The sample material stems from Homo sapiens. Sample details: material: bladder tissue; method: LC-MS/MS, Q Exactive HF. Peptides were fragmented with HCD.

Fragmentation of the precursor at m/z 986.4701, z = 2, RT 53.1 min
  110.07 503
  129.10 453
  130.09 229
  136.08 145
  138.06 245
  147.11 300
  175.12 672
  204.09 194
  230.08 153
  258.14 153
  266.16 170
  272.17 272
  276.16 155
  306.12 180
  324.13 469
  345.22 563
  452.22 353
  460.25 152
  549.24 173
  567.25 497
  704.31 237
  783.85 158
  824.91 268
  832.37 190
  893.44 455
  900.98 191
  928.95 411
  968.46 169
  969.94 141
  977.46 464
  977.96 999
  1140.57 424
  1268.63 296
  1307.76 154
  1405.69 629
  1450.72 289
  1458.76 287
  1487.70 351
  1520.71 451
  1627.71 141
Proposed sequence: N(+0.98)AHKDHQYQFLEDAVR
ID confidence: confident, 99%
Monoisotopic mass: 1970.9235 Da; Share of listed intensity explained: 69%; Bonds covered: 10 of 15; Source protein: Transcription intermediary factor 1-beta (TRIM28, Q13263)
Ions assigned: {"immonium H": 110.07, "immonium Y": 136.08, "y1": 175.12, "int(HK)": 266.16, "b3-H2O": 306.12, "b3": 324.13, "y3": 345.22, "b4": 452.22, "y4": 460.25, "b5-H2O": 549.24, "b5": 567.25, "b6": 704.31, "y13^2+": 824.91, "b7": 832.37, "y14^2+": 893.44, "y15^2+": 928.95, "precursor-H2O^2+": 977.46, "precursor-NH3^2+": 977.96, "y9": 1140.57, "y10": 1268.63, "y11": 1405.69, "y12": 1520.71, "b13": 1627.71}